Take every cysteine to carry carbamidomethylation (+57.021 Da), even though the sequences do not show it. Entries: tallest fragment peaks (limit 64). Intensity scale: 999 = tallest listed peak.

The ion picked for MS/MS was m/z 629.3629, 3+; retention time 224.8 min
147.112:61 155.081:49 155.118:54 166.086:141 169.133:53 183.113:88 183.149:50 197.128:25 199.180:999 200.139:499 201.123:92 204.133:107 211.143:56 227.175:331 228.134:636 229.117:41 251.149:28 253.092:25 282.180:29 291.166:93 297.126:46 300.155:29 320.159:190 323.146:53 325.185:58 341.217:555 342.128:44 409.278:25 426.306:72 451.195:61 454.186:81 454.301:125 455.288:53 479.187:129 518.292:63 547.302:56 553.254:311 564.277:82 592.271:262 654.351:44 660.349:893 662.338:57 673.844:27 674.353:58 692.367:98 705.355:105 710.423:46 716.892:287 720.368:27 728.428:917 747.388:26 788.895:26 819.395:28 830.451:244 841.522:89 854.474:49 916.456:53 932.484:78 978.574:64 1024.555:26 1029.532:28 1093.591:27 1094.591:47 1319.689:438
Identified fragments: 147.11 y1 | 204.13 y2 | 291.17 y3 | 518.29 y5 | 728.43 y7 | 978.57 y9 | 1093.59 y10 | 547.30 y10 2+ | 1319.69 y12 | 660.35 y12 2+ | 716.89 y13 2+ | 830.45 y15 2+ | 227.18 b2 | 341.22 b3 | 454.30 b4 | 710.42 y7-H2O | 199.18 a2 | 426.31 a4 | 183.11 internal LS-H2O | 183.15 internal IP-CO | 200.14 internal IN-CO | 201.12 internal LS | 211.14 internal IP | 228.13 internal IN | 251.15 internal HI | 253.09 internal DH | 325.19 internal PLN | 342.13 internal PED | 479.19 internal PEDH | 592.27 internal PEDHI
Top candidate: LINIIPEDHIPLNLSGK, probability 99%
Modified residues: none
Theoretical neutral mass: 1885.0673 Da
Share of listed intensity explained: 77%
Protein match: DNA-directed RNA polymerase I subunit RPA1 (POLR1A, O95602)
Position in protein: 692-708

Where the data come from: Biological source: Homo sapiens. Fragmented by HCD.